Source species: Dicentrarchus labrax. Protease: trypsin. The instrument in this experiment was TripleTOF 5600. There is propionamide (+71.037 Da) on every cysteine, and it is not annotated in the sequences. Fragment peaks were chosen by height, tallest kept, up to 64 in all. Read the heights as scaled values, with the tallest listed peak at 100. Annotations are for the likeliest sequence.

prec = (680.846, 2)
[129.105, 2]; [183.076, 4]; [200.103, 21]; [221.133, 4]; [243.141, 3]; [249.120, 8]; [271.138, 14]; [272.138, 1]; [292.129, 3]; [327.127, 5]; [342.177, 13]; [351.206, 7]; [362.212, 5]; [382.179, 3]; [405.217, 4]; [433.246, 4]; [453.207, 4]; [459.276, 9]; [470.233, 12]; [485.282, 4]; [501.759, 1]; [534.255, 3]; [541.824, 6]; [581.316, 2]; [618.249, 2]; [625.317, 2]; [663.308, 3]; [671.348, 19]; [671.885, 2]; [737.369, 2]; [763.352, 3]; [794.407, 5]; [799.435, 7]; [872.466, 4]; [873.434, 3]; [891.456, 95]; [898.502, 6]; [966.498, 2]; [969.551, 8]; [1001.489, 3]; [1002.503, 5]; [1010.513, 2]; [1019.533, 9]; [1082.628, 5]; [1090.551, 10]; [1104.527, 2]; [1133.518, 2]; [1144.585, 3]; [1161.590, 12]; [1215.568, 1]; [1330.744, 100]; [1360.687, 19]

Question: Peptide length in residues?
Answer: It has 14 residues.

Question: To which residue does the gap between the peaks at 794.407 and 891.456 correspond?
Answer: Spacing 97.049 -> proline (P), residue mass 97.053.

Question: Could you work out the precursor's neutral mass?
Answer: Neutral mass: 1359.677 Da; formula: (m/z − 1.00728) × 2.

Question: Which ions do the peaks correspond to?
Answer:
- 351.21: y3+ +FGK
- 737.37: y7+
- 794.41: y8+ +G
- 891.46: y9+ +P
- 1019.53: y10+ +Q
- 1090.55: y11+ +A
- 1161.59: y12+ +A
- 200.10: b2+ +AQ
- 271.14: b3+ +A
- 342.18: b4+ +A
- 470.23: b5+ +Q
- 873.43: y9-H2O+
- 1001.49: y10-H2O+
- 1002.50: y10-NH3+
- 1144.59: y12-NH3+
- 183.08: b2-NH3+
- 453.21: b5-NH3+
- 663.31: b8-H2O+
- 243.14: a3+
- 1360.69: parent+
- 327.13: PGGD internal

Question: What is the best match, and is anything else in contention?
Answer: AQAAQPGGDTIFGK
P(correct): 99%

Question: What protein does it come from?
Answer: HIT domain-containing protein (hint1, A0A8P4KAX2), residues 8 to 21.

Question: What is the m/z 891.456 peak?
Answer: The peak at m/z 891.456 is y9+: the last 9 residues (PGGDTIFGK), charge 1+.

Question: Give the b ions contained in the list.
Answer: b2, b3, b4 and b5.